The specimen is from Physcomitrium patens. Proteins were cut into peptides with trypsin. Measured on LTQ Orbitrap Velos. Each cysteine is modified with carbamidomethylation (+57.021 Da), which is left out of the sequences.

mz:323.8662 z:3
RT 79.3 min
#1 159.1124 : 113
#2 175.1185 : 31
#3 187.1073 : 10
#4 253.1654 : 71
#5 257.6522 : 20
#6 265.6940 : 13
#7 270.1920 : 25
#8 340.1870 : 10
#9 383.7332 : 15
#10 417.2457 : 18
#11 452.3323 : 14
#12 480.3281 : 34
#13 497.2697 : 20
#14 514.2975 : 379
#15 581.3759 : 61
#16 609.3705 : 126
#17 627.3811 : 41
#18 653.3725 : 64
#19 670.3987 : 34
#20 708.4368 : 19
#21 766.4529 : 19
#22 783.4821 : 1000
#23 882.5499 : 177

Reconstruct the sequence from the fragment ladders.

Charge 3+ and m/z 323.8662 put the neutral mass of the precursor at 968.577 Da.

y ions: C-terminus first, starting mass water plus a proton (19.018):
y1 175.1185: +156.1007 = R
y3 417.2457: +242.1272 = perhaps E + L/I, or K + N (order unknown)
y4 514.2975: +97.0518 = P
y5 670.3987: +156.1012 = R
y6 783.4821: +113.0834 = L/I
y7 882.5499: +99.0678 = V
Last y ion to whole peptide (MH+): 87.03 = S

Putting the steps together: SVLRP<242.1272>R. This is not a full sequence. L stands for leucine or isoleucine, which have the same mass.

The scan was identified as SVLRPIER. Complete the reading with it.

242.1272: IE, 242.127 by calculation
The peptide's calculated mass is 968.577 Da.

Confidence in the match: 99%
Peak labels:
| m/z | ion |
|---|---|
| 175.1185 | y1 |
| 417.2457 | y3 |
| 514.2975 | y4 |
| 257.6522 | y4++ |
| 670.3987 | y5 |
| 783.4821 | y6 |
| 882.5499 | y7 |
| 187.1073 | b2 |
| 497.2697 | y4-NH3 |
| 653.3725 | y5-NH3 |
| 766.4529 | y6-NH3 |
| 383.7332 | y6-NH3++ |
| 159.1124 | a2 |
| 270.1920 | int(LR) |
| 340.1870 | int(PIE) |
| 480.3281 | int(LRPI) |